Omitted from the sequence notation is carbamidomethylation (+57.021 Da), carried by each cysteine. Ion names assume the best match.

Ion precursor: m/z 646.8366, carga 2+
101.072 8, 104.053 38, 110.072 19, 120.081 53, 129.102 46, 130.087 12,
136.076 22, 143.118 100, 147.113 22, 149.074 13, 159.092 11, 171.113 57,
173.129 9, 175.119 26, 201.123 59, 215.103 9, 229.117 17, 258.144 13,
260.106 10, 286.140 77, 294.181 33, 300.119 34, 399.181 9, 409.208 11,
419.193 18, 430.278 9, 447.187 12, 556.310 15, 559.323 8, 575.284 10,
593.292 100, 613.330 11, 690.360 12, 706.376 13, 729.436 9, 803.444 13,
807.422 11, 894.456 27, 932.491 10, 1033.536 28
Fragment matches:
m/z 147.113: y(1) +K
m/z 294.181: y(2) +F
m/z 409.208: y(3) +D
m/z 593.292: y(5) +PS
m/z 706.376: y(6) +L
m/z 807.422: y(7) +T
m/z 894.456: y(8) +S
m/z 171.113: b(2) +AV
m/z 286.140: b(3) +D
m/z 129.102: y(1)-H2O
m/z 130.087: y(1)-NH3
m/z 575.284: y(5)-H2O
m/z 143.118: a(2)
m/z 258.144: a(3)
m/z 173.129: int(IS-CO)
m/z 201.123: int(IS)
m/z 215.103: int(VD)
m/z 229.117: int(DI)
m/z 300.119: int(PSD)
m/z 447.187: int(PSDF)
m/z 120.081: F immonium
Best match: AVDISTLPSDFK - 99%
Formula: C58H93N13O20; Monoisotopic mass: 1291.6660 Da; Share of listed intensity explained: 71%; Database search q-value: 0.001; Source protein: Carbamoyl phosphate synthase arginine-specific small chain (arg-2, P22572); Protein positions: 355-366; Precursor neutral mass: 1291.659 Da; Termini: one end was not made by the enzyme; Stretches of unproven order: A1-V2, P8-S9

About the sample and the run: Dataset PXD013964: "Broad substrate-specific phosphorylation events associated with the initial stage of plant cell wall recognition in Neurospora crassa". The sample was taken from Neurospora crassa. Sample conditions: strain: FGSC 2489; genotype: wild type; medium: Vogel's salts, pre-grown on 2% sucrose; treatment: glucomannodextrins; dose: 2 mM; time: 2 minute. Protease used: trypsin. Instrument for these spectra: Q Exactive.